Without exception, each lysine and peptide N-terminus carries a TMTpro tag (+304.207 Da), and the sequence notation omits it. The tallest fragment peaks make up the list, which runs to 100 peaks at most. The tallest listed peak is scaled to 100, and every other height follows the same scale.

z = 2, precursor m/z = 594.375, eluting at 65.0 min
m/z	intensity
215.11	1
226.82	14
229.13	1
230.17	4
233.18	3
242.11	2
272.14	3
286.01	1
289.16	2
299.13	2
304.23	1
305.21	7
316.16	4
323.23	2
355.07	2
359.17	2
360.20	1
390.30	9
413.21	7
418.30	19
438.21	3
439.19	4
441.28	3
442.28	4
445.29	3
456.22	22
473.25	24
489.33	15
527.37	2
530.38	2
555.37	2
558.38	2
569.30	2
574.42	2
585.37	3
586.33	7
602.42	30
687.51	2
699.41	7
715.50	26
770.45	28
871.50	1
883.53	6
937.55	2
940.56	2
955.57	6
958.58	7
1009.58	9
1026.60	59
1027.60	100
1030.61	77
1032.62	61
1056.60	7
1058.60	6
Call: IALIPSGGR
Chance of being right: 0.99
Modified residues: only the fixed ones; Molecular formula: C47[13C]7H95N13[15N]2O14; Matched intensity: 35%; Backbone bonds with an ion: 5 of 8; Neutral mass: 1186.735 Da; Order not fixed by the main ion series: P5-S6, G7-R9
Annotation: y(3) (289.16), y(5) (473.25), y(6) (586.33), y(7) (699.41), y(8) (770.45), b(1) (418.30), b(2) (489.33), b(3) (602.42), b(4) (715.50), y(2)-NH3 (215.11), y(3)-NH3 (272.14), y(4)-NH3 (359.17), y(5)-NH3 (456.22), y(6)-NH3 (569.30), a(1) (390.30), a(3) (574.42), a(4) (687.51), precursor-H2O++ (585.37), PSG internal (242.11), PSGG internal (299.13), intact tag (305.21)

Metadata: Sample from Bdellovibrio bacteriovorus HD100. Experimental condition: strain: HD100 and K-12 MG1655; material: cell pellet; genotype: wild type; medium: Ca/HEPES buffer. Cleavage enzyme: trypsin. Spectra from Orbitrap Fusion Lumos.